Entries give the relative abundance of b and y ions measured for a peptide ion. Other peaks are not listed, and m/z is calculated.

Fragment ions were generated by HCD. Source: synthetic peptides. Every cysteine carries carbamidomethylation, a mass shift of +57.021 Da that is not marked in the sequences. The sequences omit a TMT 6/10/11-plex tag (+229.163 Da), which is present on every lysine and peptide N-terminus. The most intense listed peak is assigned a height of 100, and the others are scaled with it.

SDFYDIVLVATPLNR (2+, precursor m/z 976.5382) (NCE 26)
175.119 [17.0] <y1>
289.162 [3.0] <y2>
317.202 [15.0] <b1>
432.229 [72.0] <b2>
499.299 [28.0] <y4>
579.298 [20.0] <b3>
600.346 [29.0] <y5>
671.383 [40.0] <y6>
742.361 [19.0] <b4>
770.452 [25.0] <y7>
857.388 [100.0] <b5>
883.536 [32.0] <y8>
970.472 [26.0] <b6>
982.604 [27.0] <y9>
1069.540 [42.0] <b7>
1095.688 [79.0] <y10>
1182.624 [34.0] <b8>
1210.715 [14.0] <y11>
1281.693 [34.0] <b9>
1352.730 [20.0] <b10>
1373.779 [16.0] <y12>
1453.778 [24.0] <b11>
1520.847 [48.0] <y13>
1635.874 [8.0] <y14>

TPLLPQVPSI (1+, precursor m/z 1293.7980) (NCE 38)
219.134 [3.0] <y2>
316.187 [14.0] <y3>
331.218 [73.0] <b1>
415.255 [5.0] <y4>
428.271 [4.0] <b2>
541.355 [100.0] <b3>
640.366 [2.0] <y6>
654.439 [68.0] <b4>
751.492 [3.0] <b5>
879.550 [17.0] <b6>
978.619 [2.0] <b7>

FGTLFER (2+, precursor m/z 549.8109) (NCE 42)
175.119 [100.0] <y1>
304.162 [7.0] <y2>
377.239 [12.0] <b1>
434.260 [10.0] <b2>
451.230 [5.0] <y3>
535.308 [50.0] <b3>
564.314 [4.0] <y4>
648.392 [37.0] <b4>
665.362 [2.0] <y5>
722.383 [12.0] <y6>
795.460 [10.0] <b5>

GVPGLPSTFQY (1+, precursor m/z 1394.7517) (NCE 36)
287.192 [51.0] <b1>
310.140 [4.0] <y2>
386.260 [100.0] <b2>
457.208 [2.0] <y3>
483.313 [5.0] <b3>
540.334 [74.0] <b4>
653.418 [38.0] <b5>
742.341 [12.0] <y6>
750.471 [1.0] <b6>
837.503 [5.0] <b7>
855.425 [1.0] <y7>
938.551 [4.0] <b8>
1009.499 [5.0] <y9>
1085.619 [1.0] <b9>

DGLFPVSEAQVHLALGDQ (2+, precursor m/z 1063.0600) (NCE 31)
147.076 [3.0] <y1>
262.103 [2.0] <y2>
319.125 [3.0] <y3>
345.197 [11.0] <b1>
402.219 [4.0] <b2>
432.209 [4.0] <y4>
503.246 [5.0] <y5>
515.303 [23.0] <b3>
616.330 [4.0] <y6>
662.371 [55.0] <b4>
753.389 [27.0] <y7>
755.399 [100.0] <b12^2>
759.424 [2.0] <b5>
811.941 [68.0] <b13^2>
847.459 [94.0] <b14^2>
852.457 [4.0] <y8>
858.492 [19.0] <b6>
904.001 [29.0] <b15^2>
932.512 [8.0] <b16^2>
945.524 [6.0] <b7>
980.516 [2.0] <y9>
990.025 [29.0] <b17^2>
1051.553 [4.0] <y10>
1074.567 [10.0] <b8>
1145.604 [13.0] <b9>
1180.596 [1.0] <y11>
1267.628 [2.0] <y12>
1273.663 [27.0] <b10>
1372.731 [38.0] <b11>
1463.749 [8.0] <y14>
1509.790 [4.0] <b12>
1610.817 [2.0] <y15>

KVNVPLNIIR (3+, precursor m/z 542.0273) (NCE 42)
175.119 [57.0] <y1>
288.203 [8.0] <y2>
294.218 [21.0] <b1^2>
343.752 [18.0] <b2^2>
363.237 [2.0] <y6^2>
400.773 [100.0] <b3^2>
450.308 [70.0] <b4^2>
498.834 [10.0] <b5^2>
515.330 [10.0] <y4>
555.376 [27.0] <b6^2>
587.428 [10.0] <b1>
612.397 [42.0] <b7^2>
628.414 [11.0] <y5>
668.939 [1.0] <b8^2>
686.497 [3.0] <b2>
725.467 [55.0] <y6>
800.539 [12.0] <b3>
824.535 [7.0] <y7>
899.608 [9.0] <b4>
938.578 [10.0] <y8>
1037.647 [12.0] <y9>
1223.788 [1.0] <b7>

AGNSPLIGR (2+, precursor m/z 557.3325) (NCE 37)
175.119 [46.0] <y1>
232.140 [13.0] <y2>
301.207 [13.0] <b1>
345.224 [7.0] <y3>
358.229 [7.0] <b2>
458.309 [2.0] <y4>
472.272 [23.0] <b3>
555.361 [27.0] <y5>
559.304 [92.0] <b4>
642.393 [14.0] <y6>
656.357 [4.0] <b5>
756.436 [8.0] <y7>
769.441 [100.0] <b6>
813.458 [39.0] <y8>
882.525 [19.0] <b7>
939.546 [24.0] <b8>

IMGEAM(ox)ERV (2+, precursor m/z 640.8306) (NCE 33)
274.187 [48.0] <y2>
343.254 [100.0] <b1>
403.230 [13.0] <y3>
474.295 [30.0] <b2>
531.316 [13.0] <b3>
582.291 [41.0] <b8^2>
621.302 [28.0] <y5>
660.359 [86.0] <b4>
731.396 [52.0] <b5>
807.367 [24.0] <y7>
878.431 [29.0] <b6>
938.407 [48.0] <y8>
1007.474 [25.0] <b7>